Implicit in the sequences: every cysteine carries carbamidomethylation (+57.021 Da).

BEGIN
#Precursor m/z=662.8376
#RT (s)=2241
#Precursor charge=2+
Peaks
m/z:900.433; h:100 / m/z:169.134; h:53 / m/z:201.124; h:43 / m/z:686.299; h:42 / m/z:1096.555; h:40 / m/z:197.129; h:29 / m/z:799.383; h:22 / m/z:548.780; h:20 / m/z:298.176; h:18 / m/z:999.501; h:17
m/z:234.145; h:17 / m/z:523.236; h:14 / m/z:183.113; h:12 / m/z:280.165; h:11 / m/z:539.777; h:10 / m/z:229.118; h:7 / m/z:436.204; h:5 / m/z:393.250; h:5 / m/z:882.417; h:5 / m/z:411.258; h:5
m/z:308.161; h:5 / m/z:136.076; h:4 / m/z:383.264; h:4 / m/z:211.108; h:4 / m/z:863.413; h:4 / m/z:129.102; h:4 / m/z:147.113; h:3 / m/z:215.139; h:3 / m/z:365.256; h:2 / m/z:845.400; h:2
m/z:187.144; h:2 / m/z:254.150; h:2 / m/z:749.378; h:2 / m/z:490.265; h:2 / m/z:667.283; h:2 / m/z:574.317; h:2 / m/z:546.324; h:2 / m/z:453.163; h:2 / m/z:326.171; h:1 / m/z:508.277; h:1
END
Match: EVPVTIYSSDSK
ID confidence: very strong
Alternative assignments: nothing close
Calculated mass: 1323.6558 Da; Precursor error: +3.6 ppm; Matched intensity: 91%; Cleavages seen: 9 of 11; Protein: D-arabinitol 2-dehydrogenase (SMACR_06320, A0A8S8ZYX7); Neutral mass: 1323.661 Da; Peptide ends: one end was not made by the enzyme; Residues the ladder does not order: E1-V2, S9-D10
Assigned peaks: 900.433: y8; 169.134: internal VP-CO; 201.124: a2; 686.299: y6; 1096.555: y10; 197.129: internal VP; 799.383: y7; 548.780: y10^2; 298.176: a3; 999.501: y9; 234.145: y2; 523.236: y5; 539.777: y10-H2O^2; 229.118: b2; 436.204: y4; 882.417: y8-H2O; 411.258: internal PVTI; 308.161: b3-H2O; 136.076: imm Y; 211.108: b2-H2O; 129.102: y1-H2O; 147.113: y1; 215.139: internal TI; 187.144: internal TI-CO; 453.163: internal YSSD; 326.171: b3; 508.277: b5-H2O

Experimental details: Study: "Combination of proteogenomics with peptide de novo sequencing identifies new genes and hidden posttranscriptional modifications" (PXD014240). The sample was prepared from Sordaria macrospora. The sample: strain: R19027 (wild type); genotype: wild type; genome: PRJNA391581; material: mycelium; time: 7 days; medium: BMM liquid medium; method: trypsin digestion, pH 8. The protein sample was treated with trypsin for digestion.